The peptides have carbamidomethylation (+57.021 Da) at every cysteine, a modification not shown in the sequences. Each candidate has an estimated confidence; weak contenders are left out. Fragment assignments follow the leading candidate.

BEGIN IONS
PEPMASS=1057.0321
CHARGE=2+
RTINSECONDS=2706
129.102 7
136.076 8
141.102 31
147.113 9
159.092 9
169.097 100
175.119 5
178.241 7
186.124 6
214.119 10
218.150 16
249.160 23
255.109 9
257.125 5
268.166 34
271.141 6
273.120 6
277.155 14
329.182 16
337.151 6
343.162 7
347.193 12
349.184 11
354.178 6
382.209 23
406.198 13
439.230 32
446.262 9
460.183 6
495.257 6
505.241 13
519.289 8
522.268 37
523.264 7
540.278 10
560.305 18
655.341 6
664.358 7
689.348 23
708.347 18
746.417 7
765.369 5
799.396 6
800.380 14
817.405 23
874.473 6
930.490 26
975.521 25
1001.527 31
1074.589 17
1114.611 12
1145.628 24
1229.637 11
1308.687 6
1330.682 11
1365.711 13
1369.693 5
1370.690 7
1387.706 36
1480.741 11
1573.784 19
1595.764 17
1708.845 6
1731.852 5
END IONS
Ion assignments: 147.113 y1 | 218.150 y2 | 347.193 y3 | 446.262 y4 | 560.305 y5 | 689.348 y6 | 817.405 y7 | 930.490 y8 | 1001.527 y9 | 1114.611 y10 | 1229.637 y11 | 1330.682 y12 | 1387.706 y13 | 1573.784 y14 | 1731.852 y16 | 169.097 b2 | 268.166 b3 | 382.209 b4 | 439.230 b5 | 540.278 b6 | 129.102 y1-18 | 329.182 y3-18 | 799.396 y7-18 | 800.380 y7-17 | 1369.693 y13-18 | 1370.690 y13-17 | 522.268 b6-18 | 708.347 b7-18 | 765.369 b8-18 | 141.102 a2 | 186.124 internal VN-28 | 214.119 internal VN | 255.109 internal NGT-18 | 271.141 internal VNG | 273.120 internal NGT | 343.162 internal ENV | 460.183 internal WGTD | 159.092 imm W
Possible sequences:
1. [+26.0157]-AAVNGTWGTDIALQENVEAK, fairly high
Modified residues: an acetaldehyde adduct on the N-terminus
Error: +0.4 ppm
Cleavages seen: 18 of 19
Observed mass: 2112.050 Da
Order not shown by the fragments: A1-A2

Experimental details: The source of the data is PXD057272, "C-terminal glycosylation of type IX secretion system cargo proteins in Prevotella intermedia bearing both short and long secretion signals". Organism: Prevotella intermedia ATCC 25611 = DSM 20706. Experimental condition: strain: ATCC 25611; medium: brain-heart infusion and tryptic soy broth with hemin, vitamin K and cysteine; time: 24 h growth. Protease: trypsin. Instrument used: Orbitrap Fusion Lumos.